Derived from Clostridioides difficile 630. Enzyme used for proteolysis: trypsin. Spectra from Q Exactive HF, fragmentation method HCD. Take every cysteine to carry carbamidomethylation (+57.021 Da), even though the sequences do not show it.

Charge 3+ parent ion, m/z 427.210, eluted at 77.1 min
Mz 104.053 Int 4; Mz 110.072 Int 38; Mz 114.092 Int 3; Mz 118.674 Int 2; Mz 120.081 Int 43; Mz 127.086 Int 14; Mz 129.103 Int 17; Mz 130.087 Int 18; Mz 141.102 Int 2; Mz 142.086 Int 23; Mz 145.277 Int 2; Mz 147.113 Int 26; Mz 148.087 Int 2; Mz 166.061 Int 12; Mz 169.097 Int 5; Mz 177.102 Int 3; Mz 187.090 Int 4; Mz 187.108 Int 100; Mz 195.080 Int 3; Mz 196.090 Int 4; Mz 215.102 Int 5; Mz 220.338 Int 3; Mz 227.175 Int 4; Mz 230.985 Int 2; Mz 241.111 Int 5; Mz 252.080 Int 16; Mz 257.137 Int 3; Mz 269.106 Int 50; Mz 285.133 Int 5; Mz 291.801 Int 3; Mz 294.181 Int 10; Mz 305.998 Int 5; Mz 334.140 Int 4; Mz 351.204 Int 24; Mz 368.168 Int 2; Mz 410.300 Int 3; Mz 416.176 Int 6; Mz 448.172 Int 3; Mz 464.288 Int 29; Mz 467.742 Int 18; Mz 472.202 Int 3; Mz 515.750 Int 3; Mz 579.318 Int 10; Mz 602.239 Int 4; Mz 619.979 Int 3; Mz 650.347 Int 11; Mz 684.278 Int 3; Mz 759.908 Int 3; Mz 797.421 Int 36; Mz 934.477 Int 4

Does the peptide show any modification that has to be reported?
Modifications to report: none.

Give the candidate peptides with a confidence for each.
#1 DVMHFADLGFK	secure, 99%

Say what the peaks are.
147.113 y1 | 294.181 y2 | 351.204 y3 | 464.288 y4 | 579.318 y5 | 650.347 y6 | 797.421 y7 | 934.477 y8 | 467.742 y8^2+ | 215.102 b2 | 129.103 y1-H2O | 130.087 y1-NH3 | 187.108 a2 | 241.111 int(MH-CO) | 257.137 int(HF-CO) | 269.106 int(MH) | 285.133 int(HF) | 334.140 int(FAD) | 416.176 int(MHF) | 104.053 imm(M) | 110.072 imm(H) | 120.081 imm(F)